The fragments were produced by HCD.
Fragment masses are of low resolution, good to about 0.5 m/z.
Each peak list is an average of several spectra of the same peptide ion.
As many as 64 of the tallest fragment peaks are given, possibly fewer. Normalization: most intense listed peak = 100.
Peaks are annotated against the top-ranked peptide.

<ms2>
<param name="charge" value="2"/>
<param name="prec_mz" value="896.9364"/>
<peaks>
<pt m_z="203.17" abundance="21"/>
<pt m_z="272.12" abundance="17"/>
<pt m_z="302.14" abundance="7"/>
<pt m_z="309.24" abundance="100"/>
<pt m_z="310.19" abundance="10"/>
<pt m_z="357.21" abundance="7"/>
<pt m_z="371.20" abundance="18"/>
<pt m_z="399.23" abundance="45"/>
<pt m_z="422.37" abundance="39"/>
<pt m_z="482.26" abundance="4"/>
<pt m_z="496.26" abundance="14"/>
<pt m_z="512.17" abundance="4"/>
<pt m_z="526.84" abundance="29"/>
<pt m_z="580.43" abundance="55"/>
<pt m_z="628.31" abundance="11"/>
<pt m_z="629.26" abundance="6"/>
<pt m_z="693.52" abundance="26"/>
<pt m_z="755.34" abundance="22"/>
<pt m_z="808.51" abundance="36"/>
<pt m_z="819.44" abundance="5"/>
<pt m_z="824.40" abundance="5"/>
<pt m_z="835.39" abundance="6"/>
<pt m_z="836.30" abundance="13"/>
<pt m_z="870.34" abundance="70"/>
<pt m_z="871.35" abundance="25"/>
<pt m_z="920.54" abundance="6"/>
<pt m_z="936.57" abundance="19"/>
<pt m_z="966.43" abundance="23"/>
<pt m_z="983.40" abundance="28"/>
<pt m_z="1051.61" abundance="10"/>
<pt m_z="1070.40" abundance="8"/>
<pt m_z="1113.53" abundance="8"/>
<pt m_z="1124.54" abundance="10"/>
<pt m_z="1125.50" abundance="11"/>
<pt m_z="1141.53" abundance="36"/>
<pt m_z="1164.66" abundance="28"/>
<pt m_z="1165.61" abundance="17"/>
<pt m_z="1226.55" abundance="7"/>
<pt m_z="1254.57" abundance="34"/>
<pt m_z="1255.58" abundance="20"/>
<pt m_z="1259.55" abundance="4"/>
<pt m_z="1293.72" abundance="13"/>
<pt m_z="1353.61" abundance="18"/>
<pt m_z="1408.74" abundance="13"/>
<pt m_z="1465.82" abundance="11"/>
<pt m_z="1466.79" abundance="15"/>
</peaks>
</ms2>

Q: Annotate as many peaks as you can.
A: 203.17 is a2 | 357.21 is a4 | 422.37 is y4 | 482.26 is b5-H2O | 580.43 is y6 | 629.26 is b6 | 693.52 is y7 | 808.51 is y8 | 936.57 is y9 | 1164.66 is y11 | 1165.61 is y11 isotope | 1293.72 is y12 | 1353.61 is b13-H2O | 1408.74 is y13 | 1465.82 is y14

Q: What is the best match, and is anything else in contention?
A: TEPGDENNQDISAL[Label:13C(6)]VGK
Confidence in the match: 99%